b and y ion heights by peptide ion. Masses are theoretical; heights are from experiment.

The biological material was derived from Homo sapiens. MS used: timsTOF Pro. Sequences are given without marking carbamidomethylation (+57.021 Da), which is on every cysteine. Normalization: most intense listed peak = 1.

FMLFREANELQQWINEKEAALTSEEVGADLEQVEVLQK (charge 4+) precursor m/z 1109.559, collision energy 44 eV
487.324	0.67 "y4";
616.366	0.65 "y5";
626.313	0.61 "b10++";
843.433	0.07 "y15++";
960.975	0.50 "b15++";
972.536	0.71 "y8";
1200.647	0.60 "y10";
1281.644	1.00 "b21++";
1328.706	0.61 "y12";
1332.168	0.44 "b22++"

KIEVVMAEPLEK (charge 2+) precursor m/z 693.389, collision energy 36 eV
371.229	0.69 "b3";
470.297	0.57 "b4";
486.292	0.65 "y4";
569.366	1.00 "b5";
615.335	0.60 "y5";
686.372	0.40 "y6";
700.406	0.42 "b6";
817.412	0.39 "y7";
916.481	0.66 "y8";
1015.549	0.36 "y9";
1144.592	0.66 "y10";
1257.676	0.44 "y11"

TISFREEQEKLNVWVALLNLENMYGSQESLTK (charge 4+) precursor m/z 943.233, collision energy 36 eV
506.751	0.60 "y9++";
572.271	0.89 "y10++";
577.319	0.54 "y5";
629.293	1.00 "y11++";
705.378	0.74 "y6";
750.356	0.65 "y13++";
787.912	0.48 "b13++";
792.410	0.19 "y7";
849.431	0.59 "y8";
880.952	0.59 "b14++";
920.461	0.12 "y16++";
930.486	0.63 "b15++";
966.005	0.46 "b16++";
991.484	0.27 "b8";
1012.495	0.54 "y9";
1022.547	0.45 "b17++";
1079.089	0.26 "b18++";
1136.110	0.68 "b19++";
1143.535	0.38 "y10";
1257.578	0.26 "y11";
1314.195	0.27 "b22++";
1386.621	0.27 "y12"

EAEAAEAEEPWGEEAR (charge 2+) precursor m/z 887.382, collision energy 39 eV
330.130	0.71 "b3";
561.263	0.91 "y5";
601.246	1.00 "b6";
672.284	0.80 "b7";
801.326	0.62 "b8";
844.395	0.44 "y7";
930.369	0.53 "b9";
973.437	0.60 "y8";
1102.480	0.63 "y9";
1173.517	0.62 "y10"

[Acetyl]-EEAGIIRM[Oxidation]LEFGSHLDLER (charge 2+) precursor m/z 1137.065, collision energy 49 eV
372.140	0.34 "b3";
429.162	0.72 "b4";
542.246	1.00 "b5";
869.448	0.14 "y7";
1071.550	0.07 "b9";
1073.537	0.16 "y9"

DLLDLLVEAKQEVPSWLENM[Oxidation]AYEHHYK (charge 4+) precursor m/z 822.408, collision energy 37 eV
229.118	0.71 "b2";
310.176	0.92 "y2";
342.202	0.60 "b3";
457.229	0.37 "b4";
570.313	0.54 "b5";
669.283	0.41 "y10++";
683.397	0.74 "b6";
725.825	0.40 "y11++";
818.864	0.38 "y12++";
862.380	0.68 "y13++";
876.400	0.61 "y6";
910.907	1.00 "y14++";
911.508	0.43 "b8";
947.437	0.44 "y7";
960.441	0.55 "y15++";
1024.962	0.55 "y16++";
1088.991	0.52 "y17++";
1094.472	0.42 "y8";
1188.557	0.35 "y19++";
1208.515	0.14 "y9";
1238.699	0.12 "b11"

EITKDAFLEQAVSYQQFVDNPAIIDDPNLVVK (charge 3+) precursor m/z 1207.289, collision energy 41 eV
345.250	0.14 "y3";
669.429	0.88 "y6";
784.456	1.00 "y7";
805.409	0.26 "b7";
899.483	0.63 "y8";
918.493	0.29 "b8";
949.007	0.90 "y17++";
1012.567	0.54 "y9";
1094.568	0.96 "y19++";
1125.651	0.56 "y10";
1248.108	0.76 "b22++"

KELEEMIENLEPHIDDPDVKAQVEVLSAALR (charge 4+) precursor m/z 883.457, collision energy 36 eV
258.145	0.61 "b2";
500.271	0.35 "b4";
517.309	0.46 "y5";
558.766	1.00 "b9++";
578.838	0.96 "y11++";
630.393	0.62 "y6";
679.829	0.61 "b11++";
692.420	0.92 "y13++";
729.462	0.27 "y7";
760.355	0.45 "b6";
796.885	0.44 "b13++";
858.504	0.33 "y8";
957.573	0.52 "y9";
968.454	0.64 "b16++";
1074.494	0.46 "b18++";
1085.631	0.22 "y10";
1087.084	0.31 "y20++";
1124.028	0.43 "b19++";
1151.605	0.56 "y21++";
1156.668	0.22 "y11"

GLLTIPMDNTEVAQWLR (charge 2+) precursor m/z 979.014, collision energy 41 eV
284.197	0.33 "b3";
288.203	0.23 "y2";
385.245	1.00 "b4";
474.282	0.22 "y3";
498.329	0.82 "b5";
602.341	0.36 "y4";
673.378	0.39 "y5";
726.422	0.34 "b7";
772.446	0.53 "y6";
901.489	0.11 "y7";
955.492	0.26 "b9";
1002.537	0.12 "y8";
1056.539	0.34 "b10";
1116.580	0.22 "y9";
1231.607	0.23 "y10";
1362.647	0.14 "y11";
1459.700	0.37 "y12"

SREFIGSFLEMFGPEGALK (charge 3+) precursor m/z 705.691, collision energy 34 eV
388.255	0.73 "y4";
517.298	0.22 "y5";
519.274	0.77 "b9++";
520.251	0.40 "b4";
583.796	1.00 "b10++";
614.351	0.52 "y6";
649.316	0.33 "b11++";
671.372	0.64 "y7";
690.357	0.35 "b6";
777.389	0.36 "b7";
818.441	0.37 "y8";
924.457	0.80 "b8";
949.481	0.39 "y9";
1037.542	0.62 "b9";
1078.524	0.31 "y10";
1166.584	0.23 "b10";
1191.608	0.50 "y11"

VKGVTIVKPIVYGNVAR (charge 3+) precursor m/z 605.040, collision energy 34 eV
459.267	0.34 "y4";
485.308	0.67 "b5";
494.782	0.97 "y9++";
516.289	0.51 "y5";
518.350	0.73 "b10++";
558.830	0.71 "y10++";
567.884	0.29 "b11++";
598.392	0.41 "b6";
679.352	1.00 "y6";
697.461	0.17 "b7";
778.421	0.24 "y7";
793.475	0.42 "y15++";
891.505	0.21 "y8";
988.557	0.79 "y9";
1116.652	0.40 "y10";
1215.721	0.18 "y11";
1429.853	0.55 "y13"

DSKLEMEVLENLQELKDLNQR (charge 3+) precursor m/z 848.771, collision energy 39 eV
303.178	0.64 "y2";
331.161	0.37 "b3";
417.220	0.43 "y3";
444.245	0.64 "b4";
530.305	0.57 "y4";
572.309	0.48 "y9++";
573.288	0.39 "b5";
645.331	0.86 "y5";
685.873	0.80 "y11++";
701.350	0.58 "b12++";
704.328	0.52 "b6";
750.394	1.00 "y12++";
773.426	0.45 "y6";
806.936	0.54 "y13++";
833.371	0.41 "b7";
856.471	0.73 "y14++";
920.992	0.80 "y15++";
932.439	0.42 "b8";
986.512	0.63 "y16++";
1015.553	0.59 "y8";
1051.033	0.42 "y17++";
1107.575	0.95 "y18++";
1143.612	0.59 "y9"

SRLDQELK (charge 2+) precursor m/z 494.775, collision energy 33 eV
244.140	0.11 "b2";
260.197	0.16 "y2";
357.224	0.08 "b3";
389.239	0.10 "y3";
472.251	0.84 "b4";
517.298	0.07 "y4";
600.310	0.92 "b5";
632.325	0.10 "y5";
729.353	1.00 "b6";
745.409	0.07 "y6";
842.437	0.22 "b7"